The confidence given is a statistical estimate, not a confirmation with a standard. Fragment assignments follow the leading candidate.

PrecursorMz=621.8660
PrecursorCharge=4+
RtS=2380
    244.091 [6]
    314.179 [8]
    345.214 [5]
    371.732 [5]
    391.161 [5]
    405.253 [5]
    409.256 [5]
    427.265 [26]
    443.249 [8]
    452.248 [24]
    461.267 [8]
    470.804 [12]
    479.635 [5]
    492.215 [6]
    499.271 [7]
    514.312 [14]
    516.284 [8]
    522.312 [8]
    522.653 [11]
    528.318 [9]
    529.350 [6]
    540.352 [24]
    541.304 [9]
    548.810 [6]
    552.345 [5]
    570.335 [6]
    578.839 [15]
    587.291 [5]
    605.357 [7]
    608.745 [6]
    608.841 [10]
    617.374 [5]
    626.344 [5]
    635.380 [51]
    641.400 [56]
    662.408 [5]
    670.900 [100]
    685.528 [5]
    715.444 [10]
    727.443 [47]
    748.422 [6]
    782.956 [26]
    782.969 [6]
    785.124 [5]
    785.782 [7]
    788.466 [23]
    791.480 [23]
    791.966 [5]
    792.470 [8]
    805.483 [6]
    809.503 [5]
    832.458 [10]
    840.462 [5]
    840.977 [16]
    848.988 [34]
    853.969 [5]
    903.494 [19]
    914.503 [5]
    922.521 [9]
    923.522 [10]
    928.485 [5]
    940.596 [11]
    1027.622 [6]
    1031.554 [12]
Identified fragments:
y7: 715.44
y9 +PK: 940.60
y9++: 470.80
y10 +S: 1027.62
y10++: 514.31
y11++ +E: 578.84
y12++ +L: 635.38
y13++ +A: 670.90
y14++ +L: 727.44
y15++ +Q: 791.48
y16++ +D: 848.99
y17++ +F: 922.52
b4: 314.18
b5 +I: 427.27
b6 +L: 540.35
b7 +T: 641.40
b8 +F: 788.47
b9 +D: 903.49
b9++: 452.25
b10 +Q: 1031.55
b10++: 516.28
b23+++: 785.12
y11-NH3++: 570.34
y15-NH3++: 782.96
y16-NH3++: 840.46
b5-H2O: 409.26
b9-H2O++: 443.25
int. FDQ: 391.16
Match: AGGKILTFDQLALESPKGRGTVLL (0.90)
Mods: none
Formula: C112H190N30O33
Theoretical neutral mass: 2483.4112 Da
Mass error: +9.5 ppm
Bond coverage: 14 of 23
Species: Mus musculus
Precursor neutral mass: 2483.435 Da
Order taken from the database: A1-K4, P16-K17, G18-L23

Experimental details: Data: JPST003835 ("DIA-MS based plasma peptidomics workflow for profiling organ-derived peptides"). In terms of species, the sample is from Mus musculus. The sample: material: pancreas; extract: endogenous peptide extract. No protease step here; the peptides were measured undigested. MS/MS acquired on timsTOF HT.